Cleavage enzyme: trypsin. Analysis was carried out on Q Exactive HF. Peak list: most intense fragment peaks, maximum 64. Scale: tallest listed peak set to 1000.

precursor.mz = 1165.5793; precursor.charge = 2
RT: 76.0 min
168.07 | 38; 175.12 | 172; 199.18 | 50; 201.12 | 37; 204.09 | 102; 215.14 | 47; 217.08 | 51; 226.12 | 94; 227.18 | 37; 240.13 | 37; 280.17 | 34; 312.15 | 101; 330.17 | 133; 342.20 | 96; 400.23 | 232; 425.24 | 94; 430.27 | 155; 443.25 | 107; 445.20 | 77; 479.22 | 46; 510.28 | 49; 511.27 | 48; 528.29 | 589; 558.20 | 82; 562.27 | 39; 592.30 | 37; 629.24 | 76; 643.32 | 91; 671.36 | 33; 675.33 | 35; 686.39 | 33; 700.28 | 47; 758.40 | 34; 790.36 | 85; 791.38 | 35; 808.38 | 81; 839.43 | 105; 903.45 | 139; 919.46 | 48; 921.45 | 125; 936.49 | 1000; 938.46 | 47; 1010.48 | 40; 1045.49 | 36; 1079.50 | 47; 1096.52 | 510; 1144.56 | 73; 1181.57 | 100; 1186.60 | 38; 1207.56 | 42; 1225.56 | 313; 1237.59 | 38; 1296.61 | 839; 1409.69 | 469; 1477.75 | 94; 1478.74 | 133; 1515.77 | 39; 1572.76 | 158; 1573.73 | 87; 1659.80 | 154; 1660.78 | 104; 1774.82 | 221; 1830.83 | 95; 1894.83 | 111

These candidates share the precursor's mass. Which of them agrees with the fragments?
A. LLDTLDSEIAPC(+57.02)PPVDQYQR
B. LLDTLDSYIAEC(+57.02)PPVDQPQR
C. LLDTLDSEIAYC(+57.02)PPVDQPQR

The answer is B. The b and y ion matches total 10 for A, 19 for B and 15 for C.

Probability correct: 0.90
Labelled peaks: {"175.12": "y1", "199.18": "a2", "215.14": "internal-TL", "217.08": "internal-DT", "226.12": "internal-QP", "227.18": "b2", "312.15": "internal-PVD", "330.17": "internal-LDT", "342.20": "b3", "400.23": "y3", "425.24": "b4-18", "443.25": "b4", "445.20": "internal-DTLD", "479.22": "internal-LDSY", "510.28": "y4-18", "511.27": "y4-17", "528.29": "y4", "643.32": "y5", "671.36": "b6", "758.40": "b7", "839.43": "y7", "903.45": "b8-18", "919.46": "y8-17", "921.45": "b8", "936.49": "y8", "1079.50": "y9-17", "1096.52": "y9", "1207.56": "y10-18", "1225.56": "y10", "1296.61": "y11", "1409.69": "y12", "1572.76": "y13", "1659.80": "y14", "1774.82": "y15"}